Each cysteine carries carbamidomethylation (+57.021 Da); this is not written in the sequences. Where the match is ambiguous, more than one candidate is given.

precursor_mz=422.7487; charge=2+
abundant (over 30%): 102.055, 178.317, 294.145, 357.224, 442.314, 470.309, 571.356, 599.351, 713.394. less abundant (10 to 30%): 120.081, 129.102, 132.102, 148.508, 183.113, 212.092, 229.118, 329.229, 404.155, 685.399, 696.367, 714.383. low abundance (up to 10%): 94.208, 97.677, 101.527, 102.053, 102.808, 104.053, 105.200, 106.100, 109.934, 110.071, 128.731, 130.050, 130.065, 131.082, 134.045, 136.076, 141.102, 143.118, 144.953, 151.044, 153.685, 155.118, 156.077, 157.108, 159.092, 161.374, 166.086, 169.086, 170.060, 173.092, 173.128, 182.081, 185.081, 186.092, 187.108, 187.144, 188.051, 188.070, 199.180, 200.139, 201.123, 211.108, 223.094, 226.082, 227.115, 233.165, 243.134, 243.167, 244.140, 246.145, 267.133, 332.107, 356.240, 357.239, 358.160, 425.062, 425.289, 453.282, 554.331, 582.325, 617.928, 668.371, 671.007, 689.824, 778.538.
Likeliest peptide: RSILENL
Certainty: 0.99
Could also be: nothing close
Elemental formula: C36H65N11O12
Calculated mass: 843.4814 Da
Precursor error: +1.7 ppm
Bonds covered: 5 of 6
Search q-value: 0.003
From protein: Fibrinogen beta chain (FGB, P02675)
Location: 199-205
Order not shown by the fragments: R1-S2
Marked peaks: 132.102 (y1+); 246.145 (y2+); 244.140 (b2+); 357.224 (b3+); 470.309 (b4+); 599.351 (b5+); 713.394 (b6+); 229.118 (y2-NH3+); 358.160 (y3-NH3+); 227.115 (b2-NH3+); 453.282 (b4-NH3+); 582.325 (b5-NH3+); 696.367 (b6-NH3+); 329.229 (a3+); 442.314 (a4+); 571.356 (a5+); 685.399 (a6+); 173.128 (SI-CO internal); 183.113 (SI-H2O internal); 201.123 (SI internal); 243.134 (LE internal); 102.055 (imm(E))

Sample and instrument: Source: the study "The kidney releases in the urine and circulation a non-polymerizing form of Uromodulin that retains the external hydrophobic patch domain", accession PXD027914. Source species: Homo sapiens. Sample conditions: method: Orbitrap Fusion Lumos, chymotrypsin digest, EThcD. Cleavage enzyme: chymotrypsin. MS/MS fragmentation: HCD.